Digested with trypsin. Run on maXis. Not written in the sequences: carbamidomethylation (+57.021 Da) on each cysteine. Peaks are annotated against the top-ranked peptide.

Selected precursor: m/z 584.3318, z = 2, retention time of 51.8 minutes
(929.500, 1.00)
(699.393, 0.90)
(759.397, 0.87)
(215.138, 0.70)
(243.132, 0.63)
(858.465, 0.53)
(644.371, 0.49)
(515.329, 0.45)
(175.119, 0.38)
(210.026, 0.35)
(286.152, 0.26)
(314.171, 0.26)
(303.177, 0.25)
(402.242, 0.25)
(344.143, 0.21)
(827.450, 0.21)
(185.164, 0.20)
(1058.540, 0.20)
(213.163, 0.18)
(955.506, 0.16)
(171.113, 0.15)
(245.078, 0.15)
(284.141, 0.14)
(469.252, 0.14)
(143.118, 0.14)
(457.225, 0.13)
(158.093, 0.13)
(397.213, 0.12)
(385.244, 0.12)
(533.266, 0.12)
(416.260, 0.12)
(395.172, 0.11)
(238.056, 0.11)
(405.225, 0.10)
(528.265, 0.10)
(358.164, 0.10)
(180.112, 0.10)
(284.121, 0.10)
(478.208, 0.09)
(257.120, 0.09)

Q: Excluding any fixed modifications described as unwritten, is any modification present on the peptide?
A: Nope.

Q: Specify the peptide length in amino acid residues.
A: Its length is 9 residues.

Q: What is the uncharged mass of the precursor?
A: That works out to 1166.649 Da: (m/z − 1.00728) × 2.

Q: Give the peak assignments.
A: 175.12 -> y1+ +R, 303.18 -> y2+ +Q, 416.26 -> y3+ +L, 699.39 -> y5+ +PW, 827.45 -> y6+ +Q, 955.51 -> y7+ +Q, 158.09 -> y1-NH3+, 286.15 -> y2-NH3+, 185.16 -> a2+

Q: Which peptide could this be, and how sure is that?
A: VLQQPWLQR (confidence 0.99)

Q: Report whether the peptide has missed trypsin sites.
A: The peptide contains none.

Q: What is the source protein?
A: Uncharacterized protein (CHLRE_14g633950v5, A0A2K3CYY1), residues 137 to 145.

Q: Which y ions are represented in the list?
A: y1, y2, y3, y5, y6 and y7.